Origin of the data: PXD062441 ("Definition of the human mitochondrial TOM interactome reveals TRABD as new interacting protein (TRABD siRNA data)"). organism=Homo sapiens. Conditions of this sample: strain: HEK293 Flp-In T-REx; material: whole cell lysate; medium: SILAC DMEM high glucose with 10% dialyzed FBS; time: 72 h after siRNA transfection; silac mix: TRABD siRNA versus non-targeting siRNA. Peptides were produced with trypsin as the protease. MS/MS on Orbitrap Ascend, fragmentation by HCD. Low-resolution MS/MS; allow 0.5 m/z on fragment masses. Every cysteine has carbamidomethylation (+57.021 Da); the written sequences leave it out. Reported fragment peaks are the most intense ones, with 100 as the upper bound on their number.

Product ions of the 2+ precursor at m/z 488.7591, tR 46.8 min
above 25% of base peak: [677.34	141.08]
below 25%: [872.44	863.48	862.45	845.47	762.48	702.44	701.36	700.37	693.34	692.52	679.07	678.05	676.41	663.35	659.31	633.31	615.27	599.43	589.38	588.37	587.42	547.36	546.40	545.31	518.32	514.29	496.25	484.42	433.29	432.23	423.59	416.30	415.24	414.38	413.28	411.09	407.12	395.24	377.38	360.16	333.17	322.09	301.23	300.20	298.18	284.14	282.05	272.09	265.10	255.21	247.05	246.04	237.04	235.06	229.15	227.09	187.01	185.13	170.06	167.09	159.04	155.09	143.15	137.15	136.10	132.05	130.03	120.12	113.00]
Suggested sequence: LWYTLDR[Label:13C(6)15N(4)]
Estimated probability: 99%
Mods: a heavy SILAC label on R7
Intensity explained: 60%
Backbone bonds with an ion: 5 of 6
Measured neutral mass: 975.504 Da
Order not fixed by the main ion series: L5-D6
Peak identities: 136.10 [imm(Y)] | 159.04 [imm(W)] | 185.13 [y1] | 272.09 [a2] | 300.20 [y2 or b2] | 395.24 [y3-H2O] | 413.28 [y3] | 414.38 [y3 M+1] | 514.29 [y4] | 546.40 [b4-H2O] | 659.31 [y5-H2O or b5-H2O] | 677.34 [y5] | 863.48 [y6]